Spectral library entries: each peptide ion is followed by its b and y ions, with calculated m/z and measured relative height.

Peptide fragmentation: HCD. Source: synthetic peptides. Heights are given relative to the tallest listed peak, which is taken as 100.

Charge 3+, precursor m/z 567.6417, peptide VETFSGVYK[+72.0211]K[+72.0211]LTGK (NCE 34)
(1224.683,27) = y10
(1137.651,9) = y9
(981.562,95) = y7
(818.498,83) = y6
(720.356,6) = b7
(621.288,16) = b6
(618.382,100) = y5
(491.284,24) = y7++
(418.266,50) = y4
(409.753,10) = y6++
(330.166,11) = b3
(305.182,76) = y3
(229.118,45) = b2
(204.134,48) = y2
(147.113,28) = y1

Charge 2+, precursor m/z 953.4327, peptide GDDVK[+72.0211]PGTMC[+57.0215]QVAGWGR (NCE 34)
(1360.587,15) = b12
(1222.546,11) = y11
(773.405,15) = y7
(645.347,15) = y6
(587.267,18) = b5
(546.278,45) = y5
(475.241,30) = y4
(418.220,6) = y3
(387.151,29) = b4
(288.083,100) = b3
(232.140,26) = y2
(175.119,10) = y1
(173.056,13) = b2

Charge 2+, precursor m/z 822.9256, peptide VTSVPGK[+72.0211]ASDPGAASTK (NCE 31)
(1444.728,2) = y15
(1258.627,90) = y13
(1161.575,9) = y12
(1104.553,2) = y11
(1014.510,1) = b10
(904.437,24) = y10
(833.400,18) = y9
(812.451,1) = b8
(746.368,8) = y8
(679.352,5) = y14++
(631.341,89) = y7
(629.817,100) = y13++
(552.780,3) = y11++
(541.298,1) = b6
(534.288,1) = y6
(477.267,1) = y5
(406.230,9) = y4
(335.193,7) = y3
(288.155,20) = b3
(248.160,3) = y2
(201.123,18) = b2
(147.113,7) = y1

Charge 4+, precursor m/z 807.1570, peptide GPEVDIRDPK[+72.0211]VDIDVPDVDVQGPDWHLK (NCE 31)
(1832.918,1) = y16
(1621.807,6) = b14
(1604.807,2) = y14
(1506.780,13) = b13
(1505.738,30) = y13
(1408.686,8) = y12
(1393.696,6) = b12
(1293.659,2) = y11
(1278.669,9) = b11
(1216.103,4) = b22++
(1194.590,26) = y10
(1179.600,21) = b10
(1123.563,5) = b20++
(1079.563,20) = y9
(1016.515,1) = b18++
(981.501,11) = y25+++
(980.495,30) = y8
(979.484,4) = b9
(974.476,10) = y17++
(966.981,1) = b17++
(948.479,20) = y24+++
(882.432,29) = b8
(872.442,4) = y22+++
(860.941,5) = b15++
(860.420,3) = y15++
(852.436,88) = y7
(811.407,28) = b14++
(802.907,9) = y14++
(795.415,33) = y6
(767.405,9) = b7
(753.373,32) = y13++
(704.846,6) = y12++
(698.362,20) = y5
(697.352,17) = b12++
(647.333,8) = y11++
(639.838,23) = b11++
(611.304,11) = b6
(597.799,6) = y10++
(590.304,31) = b10++
(583.335,21) = y4
(540.285,18) = y9++
(498.219,38) = b5
(490.751,8) = y8++
(470.233,3) = y12+++
(426.722,3) = y7++
(398.211,1) = y6++
(397.256,34) = y3
(383.193,28) = b4
(284.124,100) = b3
(260.197,17) = y2
(195.117,5) = y4+++
(155.081,75) = b2
(147.113,31) = y1